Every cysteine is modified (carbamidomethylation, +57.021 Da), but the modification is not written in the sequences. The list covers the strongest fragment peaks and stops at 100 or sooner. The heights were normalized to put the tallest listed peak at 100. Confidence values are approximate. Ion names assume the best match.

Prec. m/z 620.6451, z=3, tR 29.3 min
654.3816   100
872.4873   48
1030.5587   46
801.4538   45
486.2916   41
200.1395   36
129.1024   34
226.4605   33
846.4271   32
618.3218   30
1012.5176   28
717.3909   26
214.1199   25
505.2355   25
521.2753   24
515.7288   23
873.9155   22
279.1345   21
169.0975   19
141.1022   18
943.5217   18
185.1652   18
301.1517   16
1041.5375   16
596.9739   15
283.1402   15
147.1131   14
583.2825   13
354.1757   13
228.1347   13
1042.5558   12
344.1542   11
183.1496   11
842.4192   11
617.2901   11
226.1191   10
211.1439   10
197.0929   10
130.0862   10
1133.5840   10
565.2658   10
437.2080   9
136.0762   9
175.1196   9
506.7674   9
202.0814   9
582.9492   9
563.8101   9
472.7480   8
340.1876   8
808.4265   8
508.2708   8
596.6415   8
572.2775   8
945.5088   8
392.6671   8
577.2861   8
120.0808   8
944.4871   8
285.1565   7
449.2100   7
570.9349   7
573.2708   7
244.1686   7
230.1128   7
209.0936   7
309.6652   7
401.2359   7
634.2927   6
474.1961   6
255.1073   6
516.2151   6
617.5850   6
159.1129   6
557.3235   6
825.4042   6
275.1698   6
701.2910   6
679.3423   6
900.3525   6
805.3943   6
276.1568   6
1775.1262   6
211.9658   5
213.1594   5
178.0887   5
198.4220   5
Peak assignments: immonium Y (136.0762), y1 (175.1196), a2 (183.1496), b2 (211.1439), y5-NH3(2+) (301.1517), y5(2+) (309.6652), b3 (340.1876), b8-H2O(2+) (449.2100), y4 (505.2355), b10(2+) (572.2775), y15(3+) (582.9492), y15(3+) isotope (583.2825), y5 (618.3218), y12(2+) (679.3423), y6 (717.3909), y14(2+) (825.4042), y7 (846.4271), y15(2+) (873.9155), y8 (945.5088), y10 (1133.5840)
Assignment: LPEYSHSTVEVLNSER - 99%
Elemental formula: C80H126N22O29; Monoisotopic mass: 1858.9061 Da; Order taken from the database: S5-H6, S7-T8, N13-E15

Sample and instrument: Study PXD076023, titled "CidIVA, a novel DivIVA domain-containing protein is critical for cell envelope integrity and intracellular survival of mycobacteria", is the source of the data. Sample details: organism: Mycobacterium smegmatis; material: cell lysate immunoprecipitate; treatment: anti-FLAG pull-down; time: 12 h growth. Peptides were produced with trypsin as the protease. Run on orbitrap, fragmented with HCD.